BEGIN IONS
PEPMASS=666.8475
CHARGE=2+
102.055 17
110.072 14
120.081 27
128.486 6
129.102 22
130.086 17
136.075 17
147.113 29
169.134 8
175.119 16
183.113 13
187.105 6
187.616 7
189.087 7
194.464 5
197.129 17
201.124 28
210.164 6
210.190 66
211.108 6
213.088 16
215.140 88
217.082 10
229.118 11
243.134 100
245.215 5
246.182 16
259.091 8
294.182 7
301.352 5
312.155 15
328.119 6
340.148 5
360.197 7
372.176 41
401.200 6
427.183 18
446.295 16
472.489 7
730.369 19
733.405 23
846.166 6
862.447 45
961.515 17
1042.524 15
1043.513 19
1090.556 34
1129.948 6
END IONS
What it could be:
* LEEVESAESIVK: 99%
Elemental formula: C57H97N13O23
Calculated mass: 1331.6820 Da
Mass error: -1.2 ppm
Matched intensity: 61%
Backbone bonds with an ion: 7 of 11
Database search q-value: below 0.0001
Source protein: Glutamate synthase [NADPH] large chain (gltA, P39812)
Protein positions: 851-862
Protein's organism: Bacillus subtilis
Neutral mass: 1331.680 Da
Stretches of unproven order: L1-E2, S6-E8, S9-I10
Annotated peaks:
- 102.055: imm. E
- 129.102: y1-H2O
- 130.086: y1-NH3
- 147.113: y1
- 183.113: internal SI-H2O
- 189.087: internal ES-CO
- 201.124: internal SI
- 211.108: internal EV-H2O
- 215.140: a2
- 217.082: internal ES
- 229.118: internal EV
- 243.134: b2
- 246.182: y2
- 259.091: internal EE
- 372.176: b3
- 401.200: internal AESI
- 446.295: y4
- 733.405: y7
- 862.447: y8
- 961.515: y9
- 1090.556: y10

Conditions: The sample material stems from Bacillus subtilis subsp. subtilis str. 168. Sample details: strain: 168. Proteolysis: trypsin. MS/MS acquired on Q Exactive.